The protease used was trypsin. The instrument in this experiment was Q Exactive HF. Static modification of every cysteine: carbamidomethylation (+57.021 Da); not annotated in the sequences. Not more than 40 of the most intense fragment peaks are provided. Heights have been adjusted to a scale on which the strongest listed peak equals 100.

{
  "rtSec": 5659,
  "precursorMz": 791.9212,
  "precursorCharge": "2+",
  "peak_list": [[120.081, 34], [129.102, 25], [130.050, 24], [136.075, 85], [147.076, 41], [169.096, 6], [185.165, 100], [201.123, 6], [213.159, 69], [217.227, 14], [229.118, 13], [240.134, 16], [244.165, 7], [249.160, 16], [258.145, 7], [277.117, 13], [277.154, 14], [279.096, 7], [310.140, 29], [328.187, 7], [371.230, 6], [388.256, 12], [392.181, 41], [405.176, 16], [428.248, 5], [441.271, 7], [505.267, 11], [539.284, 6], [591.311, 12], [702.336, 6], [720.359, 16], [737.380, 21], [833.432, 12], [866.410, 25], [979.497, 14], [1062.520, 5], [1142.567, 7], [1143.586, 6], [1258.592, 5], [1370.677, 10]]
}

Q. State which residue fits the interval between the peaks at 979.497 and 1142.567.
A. The interval measures 163.070 and matches tyrosine (Y), residue mass 163.063.

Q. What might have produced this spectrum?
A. {"LVLDYIEKEGLYQ": "99%"}

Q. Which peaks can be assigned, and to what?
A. y1-NH3 at 130.050, immonium Y at 136.075, y1 at 147.076, a2 at 185.165, int(LD-CO) at 201.123, b2 at 213.159, int(LD) at 229.118, int(EK-H2O) at 240.134, int(YI-CO) at 249.160, int(EK) at 258.145, int(YI) at 277.154, int(DY) at 279.096, y2 at 310.140, int(VLD) at 328.187, int(IEK) at 371.230, int(LDY) at 392.181, int(KEGL) at 428.248, b4 at 441.271, int(LDYI) at 505.267, y6-NH3 at 720.359, y6 at 737.380, y7 at 866.410, y8 at 979.497, y9 at 1142.567, b10-NH3 at 1143.586, y11 at 1370.677

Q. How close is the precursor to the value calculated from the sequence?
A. Expected m/z 791.9218; deviation -0.7 ppm.